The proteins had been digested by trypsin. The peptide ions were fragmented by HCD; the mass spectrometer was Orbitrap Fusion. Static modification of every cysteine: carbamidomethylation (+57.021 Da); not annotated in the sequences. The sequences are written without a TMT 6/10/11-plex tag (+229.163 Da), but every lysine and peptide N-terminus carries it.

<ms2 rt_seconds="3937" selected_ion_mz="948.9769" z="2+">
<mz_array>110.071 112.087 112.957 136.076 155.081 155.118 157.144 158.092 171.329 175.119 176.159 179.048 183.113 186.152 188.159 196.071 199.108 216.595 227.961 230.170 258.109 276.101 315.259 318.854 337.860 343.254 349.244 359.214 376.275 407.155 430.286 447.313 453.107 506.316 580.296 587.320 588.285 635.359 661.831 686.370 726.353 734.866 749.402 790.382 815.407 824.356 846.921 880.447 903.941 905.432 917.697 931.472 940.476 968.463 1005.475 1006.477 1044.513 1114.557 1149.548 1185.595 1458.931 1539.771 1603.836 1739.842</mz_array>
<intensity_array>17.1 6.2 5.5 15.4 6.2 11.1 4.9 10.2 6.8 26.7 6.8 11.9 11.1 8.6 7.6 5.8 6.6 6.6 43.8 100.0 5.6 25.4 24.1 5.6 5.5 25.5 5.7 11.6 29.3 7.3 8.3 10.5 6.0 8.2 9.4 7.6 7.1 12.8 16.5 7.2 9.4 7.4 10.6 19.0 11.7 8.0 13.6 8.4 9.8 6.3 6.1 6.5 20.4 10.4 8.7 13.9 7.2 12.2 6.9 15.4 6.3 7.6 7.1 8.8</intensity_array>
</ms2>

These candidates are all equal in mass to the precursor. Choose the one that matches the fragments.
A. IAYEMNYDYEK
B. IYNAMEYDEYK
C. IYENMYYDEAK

Chosen: C (IYENMYYDEAK). The b and y ions that match come to 3 for A, 4 for B and 7 for C.

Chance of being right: 99%
Identified fragments: 376.275 y1, 447.313 y2, 343.254 b1, 506.316 b2, 635.359 b3, 749.402 b4, 880.447 b5, 430.286 y2-NH3, 315.259 a1, 407.155 int(YEN), 136.076 imm(Y), 230.170 whole tag